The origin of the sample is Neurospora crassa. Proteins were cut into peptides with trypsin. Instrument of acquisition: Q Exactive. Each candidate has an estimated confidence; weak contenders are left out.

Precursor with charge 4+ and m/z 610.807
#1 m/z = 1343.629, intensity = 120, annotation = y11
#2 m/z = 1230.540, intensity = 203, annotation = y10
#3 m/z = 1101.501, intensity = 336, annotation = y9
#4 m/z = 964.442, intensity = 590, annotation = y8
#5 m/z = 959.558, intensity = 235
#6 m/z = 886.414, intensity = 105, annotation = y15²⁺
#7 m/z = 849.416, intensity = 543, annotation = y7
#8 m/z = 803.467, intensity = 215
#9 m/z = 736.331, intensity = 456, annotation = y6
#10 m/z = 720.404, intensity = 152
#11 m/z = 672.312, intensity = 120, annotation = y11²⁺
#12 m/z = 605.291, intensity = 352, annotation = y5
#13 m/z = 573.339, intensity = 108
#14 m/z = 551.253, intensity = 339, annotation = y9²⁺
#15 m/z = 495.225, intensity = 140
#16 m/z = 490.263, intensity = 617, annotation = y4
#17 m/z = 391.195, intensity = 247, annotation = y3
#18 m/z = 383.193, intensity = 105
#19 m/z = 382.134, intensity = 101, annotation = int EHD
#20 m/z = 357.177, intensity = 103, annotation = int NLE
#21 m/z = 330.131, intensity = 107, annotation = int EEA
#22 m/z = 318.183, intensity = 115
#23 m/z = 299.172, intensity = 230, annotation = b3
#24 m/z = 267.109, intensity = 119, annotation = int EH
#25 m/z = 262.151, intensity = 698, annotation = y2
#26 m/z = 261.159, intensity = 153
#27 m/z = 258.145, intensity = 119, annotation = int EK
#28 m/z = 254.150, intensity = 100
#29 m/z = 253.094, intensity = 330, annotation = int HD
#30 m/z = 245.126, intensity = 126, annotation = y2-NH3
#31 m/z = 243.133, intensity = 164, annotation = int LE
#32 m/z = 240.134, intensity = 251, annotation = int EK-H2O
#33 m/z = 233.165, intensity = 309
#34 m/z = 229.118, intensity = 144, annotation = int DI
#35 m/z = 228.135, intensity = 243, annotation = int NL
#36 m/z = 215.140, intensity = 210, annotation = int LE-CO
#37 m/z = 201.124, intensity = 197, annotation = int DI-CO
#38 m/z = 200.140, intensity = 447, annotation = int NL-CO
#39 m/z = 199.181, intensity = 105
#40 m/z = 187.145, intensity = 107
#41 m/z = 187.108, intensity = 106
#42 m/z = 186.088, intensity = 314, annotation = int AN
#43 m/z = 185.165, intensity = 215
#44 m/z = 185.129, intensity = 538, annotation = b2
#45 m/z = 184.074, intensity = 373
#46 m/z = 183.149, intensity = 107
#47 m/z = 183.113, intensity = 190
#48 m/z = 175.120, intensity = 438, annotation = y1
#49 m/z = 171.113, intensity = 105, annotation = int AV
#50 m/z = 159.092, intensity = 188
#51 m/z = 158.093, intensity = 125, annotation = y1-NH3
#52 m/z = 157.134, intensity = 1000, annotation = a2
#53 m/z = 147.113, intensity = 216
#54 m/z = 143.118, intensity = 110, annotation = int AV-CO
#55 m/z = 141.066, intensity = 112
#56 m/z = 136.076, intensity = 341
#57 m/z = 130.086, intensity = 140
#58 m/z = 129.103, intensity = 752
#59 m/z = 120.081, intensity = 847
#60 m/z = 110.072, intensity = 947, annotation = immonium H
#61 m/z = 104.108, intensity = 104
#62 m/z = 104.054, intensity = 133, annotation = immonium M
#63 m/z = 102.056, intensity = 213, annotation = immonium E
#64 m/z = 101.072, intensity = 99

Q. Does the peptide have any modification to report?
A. No, nothing to report.

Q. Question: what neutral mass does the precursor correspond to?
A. Evaluating 4 × (m/z − 1.00728) gives 2439.199 Da.

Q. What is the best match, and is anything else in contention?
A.
* LANLEKEEAVLEHDIMDVESR (0.99)

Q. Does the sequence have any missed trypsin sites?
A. 1, after K6.

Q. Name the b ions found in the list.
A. b2 and b3.

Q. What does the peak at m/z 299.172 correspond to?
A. It is b3 at m/z 299.172: the first 3 residues (LAN), charge 1+.